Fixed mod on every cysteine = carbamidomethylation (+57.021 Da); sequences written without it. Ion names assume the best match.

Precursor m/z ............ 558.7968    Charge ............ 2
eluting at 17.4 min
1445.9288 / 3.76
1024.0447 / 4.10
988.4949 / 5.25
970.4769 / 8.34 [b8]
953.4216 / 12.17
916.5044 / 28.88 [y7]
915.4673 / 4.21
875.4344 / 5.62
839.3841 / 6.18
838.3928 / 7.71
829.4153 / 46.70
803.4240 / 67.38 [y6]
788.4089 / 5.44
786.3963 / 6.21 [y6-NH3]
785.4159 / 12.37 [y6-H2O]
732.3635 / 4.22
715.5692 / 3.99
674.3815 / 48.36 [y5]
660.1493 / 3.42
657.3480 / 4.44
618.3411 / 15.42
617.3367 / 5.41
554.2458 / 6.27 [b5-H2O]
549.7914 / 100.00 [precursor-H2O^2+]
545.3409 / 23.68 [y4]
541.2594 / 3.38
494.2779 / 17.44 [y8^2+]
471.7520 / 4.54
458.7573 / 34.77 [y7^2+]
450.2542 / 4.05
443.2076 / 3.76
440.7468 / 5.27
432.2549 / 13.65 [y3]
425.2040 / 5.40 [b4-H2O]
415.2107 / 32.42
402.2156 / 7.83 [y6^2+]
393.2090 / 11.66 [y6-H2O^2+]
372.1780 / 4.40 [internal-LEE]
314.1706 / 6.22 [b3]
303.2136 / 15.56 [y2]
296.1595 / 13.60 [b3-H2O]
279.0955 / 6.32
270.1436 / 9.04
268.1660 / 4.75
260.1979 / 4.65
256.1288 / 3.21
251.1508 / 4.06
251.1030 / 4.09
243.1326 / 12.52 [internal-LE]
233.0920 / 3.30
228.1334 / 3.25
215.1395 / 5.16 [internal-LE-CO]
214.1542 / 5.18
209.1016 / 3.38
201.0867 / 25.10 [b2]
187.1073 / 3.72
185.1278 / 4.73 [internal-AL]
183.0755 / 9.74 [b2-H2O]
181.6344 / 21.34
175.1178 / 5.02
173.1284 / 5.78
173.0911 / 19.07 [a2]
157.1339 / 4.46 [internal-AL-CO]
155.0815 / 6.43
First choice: EALEELERK
Confidence in the match: 0.99
Bonds covered: 8 of 8 | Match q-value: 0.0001 | Neutral mass: 1115.579 Da | Order not fixed by the main ion series: none

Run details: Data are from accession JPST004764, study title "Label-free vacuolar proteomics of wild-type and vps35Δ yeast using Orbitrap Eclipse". Organism: Saccharomyces cerevisiae. Conditions of this sample: strain: BY4741; material: isolated vacuoles; genotype: vps35 deletion; time: stationary phase. Proteins were digested with trypsin. The instrument in this experiment was Orbitrap Eclipse; ions were fragmented by HCD.